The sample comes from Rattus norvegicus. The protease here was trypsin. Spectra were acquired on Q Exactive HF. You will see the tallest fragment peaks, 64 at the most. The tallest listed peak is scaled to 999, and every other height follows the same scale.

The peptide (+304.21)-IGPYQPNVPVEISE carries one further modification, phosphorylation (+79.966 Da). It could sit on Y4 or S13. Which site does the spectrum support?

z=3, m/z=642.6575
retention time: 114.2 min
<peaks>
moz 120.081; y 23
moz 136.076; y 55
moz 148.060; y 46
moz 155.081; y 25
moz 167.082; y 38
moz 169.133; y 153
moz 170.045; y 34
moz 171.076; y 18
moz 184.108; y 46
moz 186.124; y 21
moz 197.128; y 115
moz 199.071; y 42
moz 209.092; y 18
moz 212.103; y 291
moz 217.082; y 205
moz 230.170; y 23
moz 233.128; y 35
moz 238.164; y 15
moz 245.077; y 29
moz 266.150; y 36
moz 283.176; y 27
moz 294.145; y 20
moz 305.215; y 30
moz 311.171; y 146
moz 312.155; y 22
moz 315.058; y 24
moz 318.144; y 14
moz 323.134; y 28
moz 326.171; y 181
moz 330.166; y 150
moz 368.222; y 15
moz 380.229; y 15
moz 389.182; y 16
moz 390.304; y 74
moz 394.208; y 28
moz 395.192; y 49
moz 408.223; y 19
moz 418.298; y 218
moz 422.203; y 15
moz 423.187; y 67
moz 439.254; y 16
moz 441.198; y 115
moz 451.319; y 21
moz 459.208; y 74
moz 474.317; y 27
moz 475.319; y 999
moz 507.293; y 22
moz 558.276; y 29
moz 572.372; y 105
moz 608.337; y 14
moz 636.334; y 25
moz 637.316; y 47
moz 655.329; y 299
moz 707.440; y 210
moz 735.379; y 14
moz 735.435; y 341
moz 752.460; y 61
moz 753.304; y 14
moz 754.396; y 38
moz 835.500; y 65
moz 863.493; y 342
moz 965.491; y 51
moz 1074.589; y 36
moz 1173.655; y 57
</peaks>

Site assignment: S13 ((+304.21)-IGPYQPNVPVEIS(+79.97)E). Localization to S13 is in line with b4 at 735.435, b5 at 863.493 and b8 at 1173.655; localization to Y4 is not.

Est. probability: 99%
Interpreted peaks:
* 136.08 = Imm-Y
* 148.06 = y1
* 155.08 = int(GP)
* 169.13 = int(VP-CO)
* 184.11 = int(PN-CO)
* 197.13 = int(VP)
* 212.10 = int(PN)
* 217.08 = y2-H3PO4
* 305.22 = whole tag
* 311.17 = int(PNV)
* 315.06 = y2
* 318.14 = int(GPY)
* 326.17 = int(PVE)
* 330.17 = y3-H3PO4
* 389.18 = int(PYQ)
* 390.30 = a1
* 408.22 = int(PNVP)
* 418.30 = b1
* 439.25 = int(PVEI)
* 459.21 = y4-H3PO4
* 475.32 = b2
* 507.29 = int(PNVPV)
* 558.28 = y5-H3PO4
* 572.37 = b3
* 636.33 = int(PNVPVE)
* 655.33 = y6-H3PO4
* 707.44 = a4
* 735.44 = b4
* 753.30 = y6
* 754.40 = y7-H3PO4
* 835.50 = a5
* 863.49 = b5
* 965.49 = y9-H3PO4
* 1074.59 = b7
* 1173.66 = b8